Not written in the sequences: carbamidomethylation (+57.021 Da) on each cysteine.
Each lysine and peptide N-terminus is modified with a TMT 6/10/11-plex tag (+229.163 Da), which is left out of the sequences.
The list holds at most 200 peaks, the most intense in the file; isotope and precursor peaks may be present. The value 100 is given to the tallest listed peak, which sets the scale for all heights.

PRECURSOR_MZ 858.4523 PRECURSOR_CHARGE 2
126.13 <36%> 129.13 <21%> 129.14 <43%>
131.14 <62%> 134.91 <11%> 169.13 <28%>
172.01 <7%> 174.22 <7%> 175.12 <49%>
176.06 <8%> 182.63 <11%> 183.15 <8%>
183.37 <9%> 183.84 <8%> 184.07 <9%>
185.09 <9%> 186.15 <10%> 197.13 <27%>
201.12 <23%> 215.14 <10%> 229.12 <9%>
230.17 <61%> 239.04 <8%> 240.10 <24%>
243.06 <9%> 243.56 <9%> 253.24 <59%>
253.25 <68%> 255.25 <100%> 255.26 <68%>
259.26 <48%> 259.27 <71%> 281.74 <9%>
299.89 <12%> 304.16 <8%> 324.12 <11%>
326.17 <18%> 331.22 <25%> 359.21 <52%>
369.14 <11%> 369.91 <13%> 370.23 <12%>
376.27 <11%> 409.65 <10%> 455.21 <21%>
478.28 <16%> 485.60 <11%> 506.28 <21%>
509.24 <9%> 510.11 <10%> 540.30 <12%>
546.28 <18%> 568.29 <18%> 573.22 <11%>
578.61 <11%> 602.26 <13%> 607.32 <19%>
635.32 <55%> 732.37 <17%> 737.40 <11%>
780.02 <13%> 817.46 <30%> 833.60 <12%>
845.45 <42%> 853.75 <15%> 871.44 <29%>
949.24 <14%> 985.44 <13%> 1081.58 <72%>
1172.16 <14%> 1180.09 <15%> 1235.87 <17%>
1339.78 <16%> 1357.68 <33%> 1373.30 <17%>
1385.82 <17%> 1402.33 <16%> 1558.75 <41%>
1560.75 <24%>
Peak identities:
mz,ion
126.13,reporter ion
129.13,reporter ion
129.14,reporter ion
131.14,reporter ion
175.12,y1
230.17,whole tag
304.16,y2
326.17,internal PVE
331.22,a1
359.21,b1
455.21,internal PVEE
478.28,a2
506.28,b2
546.28,y4
568.29,internal PVEEI
607.32,a3
635.32,b3
732.37,b4
817.46,a5
845.45,b5
871.44,y7
1081.58,y9
1357.68,y11
Proposed peptide: EFEPLPVEEIER
Assignment confidence: 99%
Lower-ranked matches: none found
PTMs: only the fixed ones
Chemical formula: C75[13C]4H123N16[15N]O25
Monoisotopic mass: 1714.8981 Da
Mass error: -4.7 ppm
Share of listed intensity explained: 42%
Source protein: Large ribosomal subunit protein mL40 (MGAL_10B074235, A0A8B6F179)
Residues: 101-112
Organism: Mytilus galloprovincialis

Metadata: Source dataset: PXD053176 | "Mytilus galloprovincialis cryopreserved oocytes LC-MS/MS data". The sample was sourced from Mytilus galloprovincialis. The sample: material: oocytes; multiplexed conditions: seawater control, DMSO 1.5 M, ethylene glycol 1.5 M, each cryoprotectant with flash freezing or monitored slow freezing; fraction: 1. Protease for the digest: trypsin. The instrument used was LTQ Orbitrap Elite.